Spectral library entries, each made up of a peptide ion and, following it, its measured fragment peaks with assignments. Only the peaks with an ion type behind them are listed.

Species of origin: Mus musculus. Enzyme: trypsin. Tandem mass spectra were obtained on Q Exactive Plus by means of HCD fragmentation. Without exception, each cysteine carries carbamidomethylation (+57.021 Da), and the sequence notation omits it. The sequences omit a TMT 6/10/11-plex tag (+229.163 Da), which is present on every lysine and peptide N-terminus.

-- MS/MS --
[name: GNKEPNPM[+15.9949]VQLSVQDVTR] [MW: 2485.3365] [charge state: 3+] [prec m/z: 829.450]
# Ion m/z|intensity|assignment
158.092|4|y1-NH3
175.118|25|y1
212.102|4|int. PN
228.134|5|int. VQ
230.169|32|cleaved tag
244.092|5|int. QD
245.095|15|int. PM[+15.9949]
259.139|7|y2-NH3
276.166|6|y2
287.191|4|b1
343.160|3|int. VQD
344.163|4|int. PM[+15.9949]V
373.238|3|a2
375.234|40|y3
379.749|6|b3^2+
401.233|3|b2
444.270|53|b4^2+
490.260|6|y4
492.796|7|b5^2+
540.810|3|b6-H2O^2+
541.305|8|b6-NH3^2+
549.817|80|b6^2+
598.344|20|b7^2+
618.320|9|y5
671.861|15|b8^2+
694.859|5|y12^2+
717.387|7|y6
721.393|8|b9^2+
758.488|4|b3
785.424|6|b10^2+
785.925|6|b10^2+ isotope
804.418|26|y7
808.117|56|precursor-CH4SO^3+
808.451|100|precursor-CH4SO^3+ isotope
823.775|6|precursor-NH3^3+
859.537|6|a4
887.531|15|b4
917.502|20|y8
1027.548|3|y9-H2O
1028.537|8|y9-NH3
1045.559|20|y9
1070.633|4|a6
1098.626|21|b6
1144.628|17|y10
1227.662|5|y11-CH4SO
1324.718|18|y12-CH4SO
1388.710|3|y12
1535.816|8|y14-CH4SO
1536.815|8|y14-CH4SO isotope
Est. probability: 99%

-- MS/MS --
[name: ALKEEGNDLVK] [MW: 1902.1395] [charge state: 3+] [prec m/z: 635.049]
# Ion m/z|intensity|assignment
230.169|100|cleaved tag
273.211|10|a1
301.206|16|b1
376.274|60|y1
386.277|2|b3^2+
414.290|8|b2
450.797|11|b4^2+
475.342|23|y2
506.317|4|b5-H2O^2+
515.319|12|b5^2+
543.831|3|b6^2+
588.426|28|y3
600.852|6|b7^2+
629.047|7|precursor-H2O^3+
629.378|14|precursor-NH3^3+
649.853|3|b8-NH3^2+
658.364|53|b8^2+
703.452|5|y4
714.906|12|b9^2+
745.429|4|y9^2+
764.440|7|b10^2+
801.973|5|y10^2+
817.499|3|y5
1003.557|8|y7
1132.596|3|y8
1315.710|4|b8
Est. probability: 99%